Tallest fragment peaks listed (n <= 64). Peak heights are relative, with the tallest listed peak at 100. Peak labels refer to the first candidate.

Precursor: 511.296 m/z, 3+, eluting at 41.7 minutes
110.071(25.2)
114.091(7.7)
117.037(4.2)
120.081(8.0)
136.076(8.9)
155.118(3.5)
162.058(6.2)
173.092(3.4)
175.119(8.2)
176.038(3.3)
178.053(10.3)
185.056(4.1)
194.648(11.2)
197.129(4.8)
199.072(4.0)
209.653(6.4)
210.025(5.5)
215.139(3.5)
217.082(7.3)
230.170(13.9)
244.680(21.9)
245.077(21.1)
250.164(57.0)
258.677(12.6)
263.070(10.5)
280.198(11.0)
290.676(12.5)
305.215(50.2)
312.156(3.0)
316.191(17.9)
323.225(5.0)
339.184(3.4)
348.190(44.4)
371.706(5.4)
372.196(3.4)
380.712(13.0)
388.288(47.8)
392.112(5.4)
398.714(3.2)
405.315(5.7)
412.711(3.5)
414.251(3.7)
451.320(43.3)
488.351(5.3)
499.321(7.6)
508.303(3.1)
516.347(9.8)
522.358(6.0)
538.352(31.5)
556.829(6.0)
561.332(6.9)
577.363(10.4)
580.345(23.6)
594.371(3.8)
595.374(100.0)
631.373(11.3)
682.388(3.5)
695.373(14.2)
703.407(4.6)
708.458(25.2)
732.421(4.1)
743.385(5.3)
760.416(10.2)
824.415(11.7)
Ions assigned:
- b(2)++, 290.676
- intact tag, 305.215
- b(3)-H2O++, 339.184
- b(3)++, 348.190
- internal-M[+15.9949]DE, 392.112
- a(1)+, 405.315
- b(4)++, 412.711
- y(1)+, 451.320
- b(2)-CH4SO+, 516.347
- y(2)+, 538.352
- y(3)-H2O+, 577.363
- b(2)+, 580.345
- y(3)+, 595.374
- b(3)-CH4SO+, 631.373
- b(3)+, 695.373
- y(4)+, 708.458
- b(4)-CH4SO+, 760.416
- b(4)+, 824.415
Candidate sequences: {"K[+304.2071]M[+15.9949]DELGSK[+304.2071]": 0.60, "[+304.2071]-KM[+15.9949]DELGSK[+304.2071]": 0.15}
These differ only in where the modification sits.

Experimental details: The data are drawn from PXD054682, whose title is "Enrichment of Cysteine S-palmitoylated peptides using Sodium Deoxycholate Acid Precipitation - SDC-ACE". The study covers Acyrthosiphon pisum and Mus musculus. Conditions of this sample: material: tissue membrane protein fraction (pooled TMT mix of six tissues); tmt channels: kidney, heart, brain, liver, brown adipose tissue, white adipose tissue (2 replicates each), tissue mixture; extract: SDC-ACE enriched de-palmitoylated peptides; method: TMTpro labelling, high pH RP fractionation, Orbitrap Exploris 480, HCD; fraction: high pH fraction 04. The protease used was trypsin. Fragmentation: HCD.